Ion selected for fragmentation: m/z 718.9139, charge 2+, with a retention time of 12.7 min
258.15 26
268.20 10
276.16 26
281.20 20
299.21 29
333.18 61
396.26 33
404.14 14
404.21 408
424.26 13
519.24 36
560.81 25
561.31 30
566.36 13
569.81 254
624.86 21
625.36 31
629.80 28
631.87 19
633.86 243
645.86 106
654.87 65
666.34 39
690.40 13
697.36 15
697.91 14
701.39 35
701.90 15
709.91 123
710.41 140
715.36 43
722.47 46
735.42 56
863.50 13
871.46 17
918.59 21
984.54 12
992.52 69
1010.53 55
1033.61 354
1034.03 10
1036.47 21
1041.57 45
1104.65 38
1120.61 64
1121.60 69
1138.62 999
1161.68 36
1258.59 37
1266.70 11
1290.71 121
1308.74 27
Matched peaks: 258.15 -> y2-H2O, 276.16 -> y2, 281.20 -> b3-H2O, 299.21 -> b3, 333.18 -> y3, 396.26 -> b4, 404.21 -> y4, 424.26 -> internal-PGLR, 519.24 -> y5, 560.81 -> y11-H2O^2+, 561.31 -> y11-NH3^2+, 569.81 -> y11^2+, 624.86 -> y12-H2O^2+, 625.36 -> y12-H2O^2+ 13C, 633.86 -> y12^2+, 645.86 -> b13^2+, 690.40 -> y13^2+, 709.91 -> parent-H2O^2+, 710.41 -> parent-NH3^2+, 715.36 -> y7, 722.47 -> b7, 871.46 -> y8, 918.59 -> b9, 984.54 -> y9, 1033.61 -> b10, 1041.57 -> y10, 1104.65 -> b11, 1120.61 -> y11-H2O, 1121.60 -> y11-NH3, 1138.62 -> y11, 1161.68 -> b12, 1290.71 -> b13
Suggested sequence: GLKPGLRPVDAGEK (prob. 99%)
Modifications: none
Molecular formula: C63H109N19O19
Monoisotopic mass: 1435.8147 Da
Error: -1.0 ppm
Intensity explained: 86%
Backbone bonds with an ion: 12 of 13
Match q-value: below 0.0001
Protein match: Phosphatidylserine decarboxylase proenzyme (psd, Q1D614)
Taxon: Myxococcus xanthus
Precursor neutral mass: 1435.813 Da

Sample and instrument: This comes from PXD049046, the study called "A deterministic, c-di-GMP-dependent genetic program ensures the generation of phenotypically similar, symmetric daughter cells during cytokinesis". The sample analysed here came from Myxococcus xanthus. Recorded for this sample: material: cells; treatment: biotin 100 µM and cephalexin 35 µg/ml; time: 4 h; medium: 1% CTT liquid medium; extract: streptavidin enrichment of biotinylated proteins, on-bead tryptic digest. The protease here was trypsin. Spectra were acquired by HCD fragmentation; the instrument was Orbitrap Exploris 480.